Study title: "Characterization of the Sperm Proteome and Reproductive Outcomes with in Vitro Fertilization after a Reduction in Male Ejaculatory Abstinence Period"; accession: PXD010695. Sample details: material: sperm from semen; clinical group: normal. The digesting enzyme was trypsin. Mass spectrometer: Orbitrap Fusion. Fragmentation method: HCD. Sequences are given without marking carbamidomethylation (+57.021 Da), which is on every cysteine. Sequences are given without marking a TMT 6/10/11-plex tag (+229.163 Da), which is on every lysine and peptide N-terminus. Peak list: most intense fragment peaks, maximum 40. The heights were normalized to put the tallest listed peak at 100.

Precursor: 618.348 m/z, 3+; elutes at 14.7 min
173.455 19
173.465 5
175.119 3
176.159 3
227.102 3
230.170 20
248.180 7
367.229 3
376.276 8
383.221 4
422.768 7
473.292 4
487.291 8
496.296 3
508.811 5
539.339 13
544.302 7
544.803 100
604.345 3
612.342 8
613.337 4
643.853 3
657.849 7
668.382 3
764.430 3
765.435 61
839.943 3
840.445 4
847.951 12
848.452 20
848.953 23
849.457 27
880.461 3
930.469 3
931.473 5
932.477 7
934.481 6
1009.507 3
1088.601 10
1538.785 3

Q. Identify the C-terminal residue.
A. The residue is lysine (K).

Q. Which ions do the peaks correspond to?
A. {"b5++": 544.803, "y4": 765.435, "tag ion": 230.170, "y2": 539.339, "b5": 1088.601, "precursor-H2O+++": 612.342, "y1": 376.276, "b4++": 487.291, "b3++": 422.768, "b7++": 657.849, "y4++": 383.221, "y6": 1009.507, "y5": 880.461, "y3": 668.382, "int(PE)": 227.102}

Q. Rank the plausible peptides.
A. KQEEDPEYK - 0.99

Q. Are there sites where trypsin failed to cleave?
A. Missed cleavage count: 1; located after K1.

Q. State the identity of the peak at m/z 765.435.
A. The m/z 765.435 peak is y4, meaning the last 4 residues (PEYK), charge 1+.

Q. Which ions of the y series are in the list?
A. y1, y2, y3, y4, y5 and y6.

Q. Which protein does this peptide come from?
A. Protein FAM161A (FAM161A, Q3B820), residues 271 to 279.